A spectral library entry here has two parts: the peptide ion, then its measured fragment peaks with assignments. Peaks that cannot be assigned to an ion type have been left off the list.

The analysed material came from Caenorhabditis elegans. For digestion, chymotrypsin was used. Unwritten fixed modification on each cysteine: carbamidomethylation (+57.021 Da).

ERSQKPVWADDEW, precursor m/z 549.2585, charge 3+
159.091 100 imm W
205.097 62 y1
501.243 17 b4
629.339 37 b5
797.466 21 a7
825.461 23 b7
1197.606 20 b10
1312.631 27 b11
Conf.: high